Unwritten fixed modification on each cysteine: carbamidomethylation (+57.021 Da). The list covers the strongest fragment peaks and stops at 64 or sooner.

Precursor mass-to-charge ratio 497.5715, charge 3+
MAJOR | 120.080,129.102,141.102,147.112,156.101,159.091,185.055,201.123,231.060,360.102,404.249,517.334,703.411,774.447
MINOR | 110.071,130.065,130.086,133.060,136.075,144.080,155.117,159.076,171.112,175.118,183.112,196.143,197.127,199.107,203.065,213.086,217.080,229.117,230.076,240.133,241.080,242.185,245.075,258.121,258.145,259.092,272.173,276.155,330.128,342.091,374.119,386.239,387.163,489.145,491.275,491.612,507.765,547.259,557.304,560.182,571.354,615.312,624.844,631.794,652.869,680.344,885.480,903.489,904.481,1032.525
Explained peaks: y1-H2O = 129.10, y1-NH3 = 130.09, y1 = 147.11, imm. W = 159.09, a2 = 201.12, int. DD-CO = 203.07, int. DE-CO = 217.08, b2 = 229.12, int. DD = 231.06, int. EE-H2O = 241.08, int. IK = 242.19, int. DE = 245.08, int. AW = 258.12, y2-H2O = 258.15, int. EE = 259.09, y2 = 276.16, int. EEA = 330.13, int. DDE-H2O = 342.09, int. DDE = 360.10, int. DEE = 374.12, y3-H2O = 386.24, int. EAW = 387.16, y3 = 404.25, int. DDEE = 489.15, y8-H2O^2+ = 507.77, y4 = 517.33, int. WIKE = 557.30, y10^2+ = 631.79, y5 = 703.41, y6 = 774.45, y7-H2O = 885.48, y7 = 903.49, y8 = 1032.53
Best match: DIDDEEAWIKEK
Confidence: 0.99
Close rivals: none close
Modifications: none; Precursor mass error: -0.7 ppm; Explained intensity: 67%; Source protein: SPTA (MEDL_68691, A0A8S3VPY6); Protein's organism: Mytilus edulis; Precursor neutral mass: 1489.693 Da; Residues the ladder does not order: D1-I2

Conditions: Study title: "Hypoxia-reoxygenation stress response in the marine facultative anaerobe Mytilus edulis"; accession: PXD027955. The sample originates from Mytilus edulis. Sample details: material: digestive gland mitochondria; extract: phosphoprotein enrichment; treatment: normoxic control. Enzyme used for proteolysis: trypsin. Instrument for these spectra: Q Exactive.